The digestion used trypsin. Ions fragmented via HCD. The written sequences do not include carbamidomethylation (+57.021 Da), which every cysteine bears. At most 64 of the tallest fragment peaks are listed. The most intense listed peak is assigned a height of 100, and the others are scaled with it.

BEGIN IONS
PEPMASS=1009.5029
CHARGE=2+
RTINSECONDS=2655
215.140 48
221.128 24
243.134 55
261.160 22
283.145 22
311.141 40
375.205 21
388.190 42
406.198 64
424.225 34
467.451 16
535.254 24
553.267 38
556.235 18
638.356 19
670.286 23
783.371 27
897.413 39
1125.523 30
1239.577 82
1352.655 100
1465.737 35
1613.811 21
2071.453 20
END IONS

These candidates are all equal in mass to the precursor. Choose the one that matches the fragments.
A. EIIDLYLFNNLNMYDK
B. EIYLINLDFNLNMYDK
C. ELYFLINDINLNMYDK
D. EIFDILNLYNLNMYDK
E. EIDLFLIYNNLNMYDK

ELYFLINDINLNMYDK, listed as C.

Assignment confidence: 0.99
Peak identities: a2 215.140 | b2 243.134 | int. FL 261.160 | int. YF-28 283.145 | int. YF 311.141 | b3-18 388.190 | b3 406.198 | int. LYF 424.225 | b4-18 535.254 | b4 553.267 | y5 670.286 | y6 783.371 | y7 897.413 | y9 1125.523 | y10 1239.577 | y11 1352.655 | y12 1465.737